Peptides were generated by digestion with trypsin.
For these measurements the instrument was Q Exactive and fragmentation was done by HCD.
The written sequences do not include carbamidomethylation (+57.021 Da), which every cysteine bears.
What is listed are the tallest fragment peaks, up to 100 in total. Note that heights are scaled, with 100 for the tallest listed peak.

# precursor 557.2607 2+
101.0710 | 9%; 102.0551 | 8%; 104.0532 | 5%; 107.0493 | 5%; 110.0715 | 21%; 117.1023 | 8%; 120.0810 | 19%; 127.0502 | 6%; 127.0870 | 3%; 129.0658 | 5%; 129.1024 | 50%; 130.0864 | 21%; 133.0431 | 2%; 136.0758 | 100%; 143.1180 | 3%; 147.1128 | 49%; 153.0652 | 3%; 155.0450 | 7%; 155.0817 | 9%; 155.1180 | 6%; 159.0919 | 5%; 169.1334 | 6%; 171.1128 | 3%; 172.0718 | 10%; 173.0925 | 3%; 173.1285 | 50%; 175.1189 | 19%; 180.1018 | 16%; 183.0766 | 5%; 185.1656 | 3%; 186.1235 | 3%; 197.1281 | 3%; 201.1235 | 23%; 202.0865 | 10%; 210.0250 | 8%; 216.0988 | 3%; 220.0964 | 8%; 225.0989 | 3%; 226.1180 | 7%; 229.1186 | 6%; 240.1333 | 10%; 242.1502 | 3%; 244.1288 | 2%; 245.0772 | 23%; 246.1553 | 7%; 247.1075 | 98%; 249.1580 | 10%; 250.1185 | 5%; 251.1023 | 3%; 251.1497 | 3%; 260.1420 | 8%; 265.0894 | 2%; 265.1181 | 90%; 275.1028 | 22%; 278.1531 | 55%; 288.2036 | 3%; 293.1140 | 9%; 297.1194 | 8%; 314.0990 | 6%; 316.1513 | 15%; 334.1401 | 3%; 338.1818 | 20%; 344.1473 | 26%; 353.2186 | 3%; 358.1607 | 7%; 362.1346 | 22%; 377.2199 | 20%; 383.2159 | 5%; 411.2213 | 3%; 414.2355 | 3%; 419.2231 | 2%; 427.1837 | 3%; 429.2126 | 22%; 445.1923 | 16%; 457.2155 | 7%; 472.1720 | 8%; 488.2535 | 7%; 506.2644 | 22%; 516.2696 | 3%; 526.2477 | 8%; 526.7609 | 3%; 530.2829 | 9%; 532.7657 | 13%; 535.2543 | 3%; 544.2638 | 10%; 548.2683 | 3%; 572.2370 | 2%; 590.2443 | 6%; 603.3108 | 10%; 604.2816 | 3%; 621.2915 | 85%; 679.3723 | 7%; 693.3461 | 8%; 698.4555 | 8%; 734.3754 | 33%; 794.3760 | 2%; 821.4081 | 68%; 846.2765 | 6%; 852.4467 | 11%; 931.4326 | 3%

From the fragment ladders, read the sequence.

The neutral mass calculated from the precursor m/z 557.2607 and charge 2+ is 1112.507 Da.

y series from the C-terminal end, starting value H2O + H+ (19.018):
y1 147.1128: +128.0950 = K
y2 278.1531: +131.0403 = M
y3 377.2199: +99.0668 = V
y4 506.2644: +129.0445 = E
y5 621.2915: +115.0271 = D
y6 734.3754: +113.0839 = L/I
y7 821.4081: +87.0327 = S
What remains between the final y ion and the whole peptide (MH+)? 292.11 = a gap that could be E + Y

That gives <gap 292.11>SLDEVMK; these steps do not settle the rest. L = Leu or Ile.

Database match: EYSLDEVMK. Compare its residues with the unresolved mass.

EY weighs 292.106, for the gap of 292.11.
Whole peptide: calculated 1112.506 Da, measured 1112.507.

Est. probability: 0.99
Peak labels: y1 at 147.1128; y2 at 278.1531; y3 at 377.2199; y4 at 506.2644; y5 at 621.2915; y6 at 734.3754; y7 at 821.4081; b2 at 293.1140; y1-18 at 129.1024; y1-17 at 130.0864; y2-18 at 260.1420; y4-18 at 488.2535; b2-18 at 275.1028; b3-18 at 362.1346; b5-18 at 590.2443; a1 at 102.0551; a2 at 265.1181; internal-SL-28 at 173.1285; internal-SL at 201.1235; internal-LD at 229.1186; internal-DE at 245.0772; internal-YS at 251.1023; internal-SLD at 316.1513; internal-DEV at 344.1473; internal-LDE at 358.1607; internal-SLDE at 445.1923; imm M at 104.0532; imm Y at 136.0758